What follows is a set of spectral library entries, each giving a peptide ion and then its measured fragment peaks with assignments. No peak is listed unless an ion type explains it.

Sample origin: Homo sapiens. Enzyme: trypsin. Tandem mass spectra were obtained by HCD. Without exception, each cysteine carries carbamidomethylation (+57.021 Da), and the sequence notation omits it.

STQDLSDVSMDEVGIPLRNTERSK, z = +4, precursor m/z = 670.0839
"635.864","999" "y11++"
"807.433","791" "y14++"
"685.398","563" "y12++"
"916.470","414" "y16++"
"749.920","369" "y13++"
"550.812","352" "y9++"
"147.113","296" "y1+"
"872.952","279" "y15++"
"129.102","209" "y1-H2O+"
"104.053","181" "imm. M"
"130.086","171" "y1-NH3+"
"432.175","144" "b4+"
"201.123","134" "int(LS)"
"245.076","134" "int(DE)"
"101.071","129" "imm. Q"
"161.092","115" "a2+"
"102.055","109" "imm. E"
"545.257","103" "b5+"
"244.093","99" "int(QD)"
"189.087","98" "b2+"
"229.117","93" "int(DL)"
"1067.030","93" "y19++"
"334.108","90" "int(SMD)"
"171.076","90" "b2-H2O+"
"740.918","87" "y13-H2O++"
"542.298","83" "y9-NH3++"
"216.097","77" "int(NT)"
"607.357","72" "y10++"
"846.385","71" "b8+"
"741.408","69" "y13-NH3++"
Reliability: 99%

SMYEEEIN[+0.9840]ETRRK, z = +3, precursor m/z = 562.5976
"734.357","999" "y11++"
"136.076","531" "imm. Y"
"191.085","495" "a2+"
"652.825","353" "y10++"
"588.304","304" "y9++"
"345.206","210" "y5++"
"402.719","188" "y6++"
"219.080","152" "b2+"
"265.118","102" "int(YE-CO)"
"459.262","96" "y7++"
"643.819","93" "y10-H2O++"
"293.113","92" "int(YE)"
"725.849","89" "y11-NH3++"
"523.784","83" "y8++"
"725.352","75" "y11-H2O++"
"689.406","72" "y5+"
"579.787","65" "y9-NH3++"
"579.299","57" "y9-H2O++"
"551.195","55" "int(YEEE)"
"102.055","54" "imm. E"
"303.213","51" "y2+"
"147.113","44" "y1+"
"787.407","43" "y6-NH3+"
"129.102","42" "y1-H2O+"
"104.053","40" "imm. M"
"259.092","39" "int(EE)"
"804.430","39" "y6+"
"422.156","34" "int(YEE)"
"280.685","32" "y4++"
"799.880","31" "y12++"
"394.208","30" "y6-NH3++"
"130.086","27" "y1-NH3+"
"382.141","26" "b3+"
Reliability: 99%

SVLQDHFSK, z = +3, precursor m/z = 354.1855
"159.113","999" "a2+"
"761.357","185" "y6+"
"633.299","180" "y5+"
"437.725","177" "y7++"
"744.329","116" "y6-NH3+"
"372.668","115" "y6-NH3++"
"187.108","107" "b2+"
"518.273","79" "y4+"
"381.218","74" "y3+"
"234.145","71" "y2+"
"129.102","68" "y1-H2O+"
"253.093","65" "int(DH)"
"372.176","61" "y6-H2O++"
"130.086","54" "y1-NH3+"
"400.163","52" "int(DHF)"
"147.112","52" "y1+"
"743.350","51" "y6-H2O+"
"110.071","44" "imm. H"
"120.081","43" "imm. F"
"242.149","43" "int(LQ)"
"185.165","42" "int(VL-CO)"
"285.136","34" "int(HF)"
"381.152","28" "int(QDH)"
"381.183","28" "y6++"
"101.071","26" "imm. Q"
"494.239","24" "int(LQDH)"
"225.100","17" "int(DH-CO)"
"213.160","16" "int(VL)"
Reliability: 99%

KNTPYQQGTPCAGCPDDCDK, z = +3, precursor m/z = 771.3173
"749.276","999" "y6+"
"647.730","528" "y11++"
"129.102","401" "y1-H2O+"
"966.330","387" "y8+"
"1037.365","371" "y9+"
"1294.449","366" "y11+"
"1018.493","259" "b9+"
"344.194","207" "b3+"
"537.198","181" "y4+"
"909.301","143" "y7+"
"422.168","137" "y3+"
"329.128","122" "int(PCA)"
"133.043","119" "imm. C(cam)"
"147.113","116" "y1+"
"1197.394","115" "y10+"
"389.182","114" "int(PYQ)"
"1000.482","107" "b9-H2O+"
"243.145","102" "b2+"
"917.448","99" "b8+"
"546.180","99" "int(PCAGC)"
"652.225","94" "y5+"
"732.367","90" "b6+"
Reliability: 99%